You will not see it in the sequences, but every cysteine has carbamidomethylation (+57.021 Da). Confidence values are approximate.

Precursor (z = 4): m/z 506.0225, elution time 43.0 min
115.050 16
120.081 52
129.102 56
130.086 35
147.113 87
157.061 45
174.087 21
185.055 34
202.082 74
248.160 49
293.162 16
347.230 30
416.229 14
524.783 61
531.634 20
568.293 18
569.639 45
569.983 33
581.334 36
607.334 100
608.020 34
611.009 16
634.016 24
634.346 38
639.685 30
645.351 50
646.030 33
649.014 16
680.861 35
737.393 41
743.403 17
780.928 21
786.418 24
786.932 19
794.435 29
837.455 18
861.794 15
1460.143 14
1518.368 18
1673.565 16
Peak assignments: 147.113: y1, 248.160: y2, 347.230: y3, 524.783: y8^2+, 581.334: y9^2+, 531.634: y12^3+, 569.639: y13^3+, 607.334: y14^3+, 645.351: y15^3+, 202.082: b2, 293.162: b5^2+, 129.102: y1-H2O, 130.086: y1-NH3, 185.055: b2-NH3, 568.293: b5-NH3, 174.087: a2, 120.081: immonium F
First choice: SNLNRQFLFRPWDVTK, probability 99%
Formula: C93H141N27O24
Theoretical neutral mass: 2020.0643 Da
Mass error: -1.7 ppm
Backbone bonds with an ion: 10 of 15
Observed mass: 2020.061 Da

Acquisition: The sample was sourced from Homo sapiens. Protein digestion was performed with trypsin. Fragmentation was carried out by HCD.